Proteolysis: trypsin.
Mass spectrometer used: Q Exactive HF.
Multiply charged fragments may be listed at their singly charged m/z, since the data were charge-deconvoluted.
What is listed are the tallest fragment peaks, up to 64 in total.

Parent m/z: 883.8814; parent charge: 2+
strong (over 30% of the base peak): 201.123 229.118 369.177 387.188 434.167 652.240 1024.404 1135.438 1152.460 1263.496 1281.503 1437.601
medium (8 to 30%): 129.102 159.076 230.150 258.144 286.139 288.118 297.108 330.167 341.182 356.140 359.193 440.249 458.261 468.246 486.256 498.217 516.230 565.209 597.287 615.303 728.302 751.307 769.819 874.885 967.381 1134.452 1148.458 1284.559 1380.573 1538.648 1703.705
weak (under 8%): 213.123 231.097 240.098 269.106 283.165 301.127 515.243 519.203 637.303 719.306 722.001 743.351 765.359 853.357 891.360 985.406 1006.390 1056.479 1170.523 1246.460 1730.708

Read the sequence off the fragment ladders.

Converting the precursor at m/z 883.8814 (2+) to neutral mass gives 1765.748 Da.

Series: y; read from: C-terminus; start: water plus a proton (19.018):
y2 297.108: +278.090 = possibly D + Y, or F + M, or M + M(+15.99) (order not shown)
y3 434.167: +137.059 = H
y4 565.209: +131.042 = M
y5 652.240: +87.031 = S
y6 751.307: +99.067 = V
y8 967.381: +216.074 = possibly D + T, or E + S (order not shown)
y9 1024.404: +57.023 = G
y10 1152.460: +128.056 = Q
y11 1281.503: +129.043 = E
y12 1380.573: +99.070 = V
y13 1437.601: +57.028 = G
y14 1538.648: +101.047 = T
Last y ion to whole peptide (MH+): 228.11 = possibly D + L/I, or E + V, or M + P (order not shown)

b series read N-terminus first; origin at a proton (1.007):
b2 229.118: +228.111 = possibly D + L/I, or E + V, or M + P (order not shown)
b3 330.167: +101.049 = T
b4 387.188: +57.021 = G
b5 486.256: +99.068 = V
b6 615.303: +129.047 = E
b7 743.351: +128.048 = Q

From these steps alone: (228.111 Da)TGVEQG(216.074 Da)VSMH(278.090 Da).

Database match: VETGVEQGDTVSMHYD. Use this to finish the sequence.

VE weighs 228.111, for the gap of 228.111.
DT weighs 216.075, for the gap of 216.074.
YD weighs 278.090, for the gap of 278.090.
Peptide mass: 1765.746 Da (calculated).

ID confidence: 0.99
Labelled peaks: TG internal = 159.076; a2 = 201.123; b2 = 229.118; ET internal = 231.097; TGV internal = 258.144; MH internal = 269.106; GVE internal = 286.139; ETG internal = 288.118; y2 = 297.108; HY internal = 301.127; b3 = 330.167; SMH internal = 356.140; a4 = 359.193; b4-H2O = 369.177; b4 = 387.188; y3 = 434.167; a5 = 458.261; b5-H2O = 468.246; b5 = 486.256; SMHY internal = 519.203; y4 = 565.209; b6-H2O = 597.287; b6 = 615.303; y5 = 652.240; y13++ = 719.306; b7 = 743.351; y6 = 751.307; y14++ = 769.819; precursor-H2O++ = 874.885; y8 = 967.381; y9-H2O = 1006.390; y9 = 1024.404; y10-H2O = 1134.452; y10-NH3 = 1135.438; y10 = 1152.460; y11-H2O = 1263.496; y11 = 1281.503; y12 = 1380.573; y13 = 1437.601; y14 = 1538.648